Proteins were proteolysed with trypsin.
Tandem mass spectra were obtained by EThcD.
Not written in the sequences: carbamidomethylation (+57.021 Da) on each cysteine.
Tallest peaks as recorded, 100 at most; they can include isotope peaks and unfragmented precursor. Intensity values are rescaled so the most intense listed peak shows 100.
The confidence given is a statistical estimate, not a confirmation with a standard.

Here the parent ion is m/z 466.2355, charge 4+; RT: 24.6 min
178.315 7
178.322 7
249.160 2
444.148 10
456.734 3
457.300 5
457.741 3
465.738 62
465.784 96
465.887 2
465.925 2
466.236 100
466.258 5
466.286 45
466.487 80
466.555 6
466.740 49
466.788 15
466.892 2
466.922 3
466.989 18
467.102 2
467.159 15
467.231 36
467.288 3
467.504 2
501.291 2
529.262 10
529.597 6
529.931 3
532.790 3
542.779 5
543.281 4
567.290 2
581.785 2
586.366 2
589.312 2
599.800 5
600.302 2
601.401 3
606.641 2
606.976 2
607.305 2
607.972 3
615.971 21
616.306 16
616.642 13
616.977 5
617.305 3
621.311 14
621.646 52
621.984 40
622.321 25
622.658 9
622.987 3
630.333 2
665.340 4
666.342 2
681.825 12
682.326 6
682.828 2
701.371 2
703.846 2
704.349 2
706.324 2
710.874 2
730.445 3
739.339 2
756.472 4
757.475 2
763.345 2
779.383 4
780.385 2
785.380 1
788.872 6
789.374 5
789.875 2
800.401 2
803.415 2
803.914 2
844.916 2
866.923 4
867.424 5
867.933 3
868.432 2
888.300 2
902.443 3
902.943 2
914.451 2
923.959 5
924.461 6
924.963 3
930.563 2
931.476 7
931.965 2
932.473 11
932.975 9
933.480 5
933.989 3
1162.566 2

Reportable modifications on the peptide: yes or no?
Nope.

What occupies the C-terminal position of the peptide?
It is lysine (K).

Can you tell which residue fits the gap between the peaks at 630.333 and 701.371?
Observed difference: 71.038. Matching residue: alanine (A). Residue mass: 71.037.

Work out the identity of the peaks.
y8	932.473
y15^3	529.262
z4	501.291
z5	630.333
z6	701.371
z10^2	542.779
z12^2	599.800
z14^2	703.846
z15^2	785.380
c5	665.340
c7	779.383
c11	1162.566
c11^2	581.785
c13^2	681.825
c14^2	739.339
c15^2	788.872
c16^2	866.923
a2	249.160
parent^4	466.236
parent^3	621.311
parent^4 13C	466.487
parent^4 13C2	466.740
y15^3 13C	529.597
y15^3 13C2	529.931
z10^2 13C	543.281
z12^2 13C	600.302
c5 13C	666.342
c13^2 13C	682.326
c13^2 13C2	682.828
z14^2 13C	704.349
c7 13C	780.385
c15^2 13C	789.374
c15^2 13C2	789.875
c16^2 13C	867.424
c16^2 13C2	867.933
c16^2 13C3	868.432
y8 13C	933.480

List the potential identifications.
YLYAHGGAPQSAEDVRK
Match confidence: confident, 99%